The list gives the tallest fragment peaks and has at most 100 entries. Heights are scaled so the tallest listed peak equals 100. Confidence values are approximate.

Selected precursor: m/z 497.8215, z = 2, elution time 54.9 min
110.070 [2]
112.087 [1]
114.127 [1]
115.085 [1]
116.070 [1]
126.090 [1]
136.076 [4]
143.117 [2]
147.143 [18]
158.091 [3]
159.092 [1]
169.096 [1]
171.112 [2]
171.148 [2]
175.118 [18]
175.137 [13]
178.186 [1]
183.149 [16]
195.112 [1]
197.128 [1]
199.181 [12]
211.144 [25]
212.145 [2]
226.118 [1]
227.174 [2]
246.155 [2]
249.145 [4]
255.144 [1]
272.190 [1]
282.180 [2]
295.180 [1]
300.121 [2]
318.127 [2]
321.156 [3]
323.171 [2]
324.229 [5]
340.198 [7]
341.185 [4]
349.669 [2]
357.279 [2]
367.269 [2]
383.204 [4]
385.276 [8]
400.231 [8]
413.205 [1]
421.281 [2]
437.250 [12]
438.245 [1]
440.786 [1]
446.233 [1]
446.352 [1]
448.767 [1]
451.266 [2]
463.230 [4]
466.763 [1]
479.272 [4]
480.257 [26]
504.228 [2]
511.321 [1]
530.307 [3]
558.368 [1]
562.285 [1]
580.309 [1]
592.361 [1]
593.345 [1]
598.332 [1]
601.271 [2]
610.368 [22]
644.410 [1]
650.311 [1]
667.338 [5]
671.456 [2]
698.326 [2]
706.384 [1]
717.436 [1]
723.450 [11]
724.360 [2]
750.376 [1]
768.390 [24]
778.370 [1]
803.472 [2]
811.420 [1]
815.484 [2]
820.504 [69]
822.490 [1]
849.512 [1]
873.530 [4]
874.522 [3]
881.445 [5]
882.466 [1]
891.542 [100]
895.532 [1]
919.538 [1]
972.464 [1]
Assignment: [+32.0564]-AAPLLPPGAR, 0.90
Modified residues: a deuterated dimethyl label on the N-terminus | Chemical formula: C46H75[2H]4N13O11 | Error: +1.1 ppm | Intensity explained: 72% | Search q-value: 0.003 | From protein: Probable E3 ubiquitin-protein ligase DTX3 (Dtx3, Q80V91) | Species: Mus musculus | Residues whose order the peaks leave open: P7-G8
Ion assignments:
ion	m/z
imm(R-17)	112.09
a2	147.14
y1-17	158.09
int(AP)	169.10
y1	175.12
b2	175.14
int(PL-28)	183.15
int(PP)	195.11
int(LL-28)	199.18
int(PL)	211.14
int(PGA)	226.12
int(LL)	227.17
y2	246.16
y5^2	249.15
b3	272.19
int(APL)	282.18
int(PPGA)	323.17
int(PLL)	324.23
a4	357.28
b4-18	367.27
y4-17	383.20
b4	385.28
y4	400.23
int(PLLP)	421.28
y5-17	480.26
y6-17	593.35
y6	610.37
y7	723.45
y8-17	803.47
y8	820.50
y9-17	874.52
y9	891.54

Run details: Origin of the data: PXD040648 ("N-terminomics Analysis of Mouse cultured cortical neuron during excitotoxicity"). The sample originates from Mus musculus. Digestion enzyme: trypsin. Mass spectrometer: LTQ Orbitrap. Fragmentation method: HCD.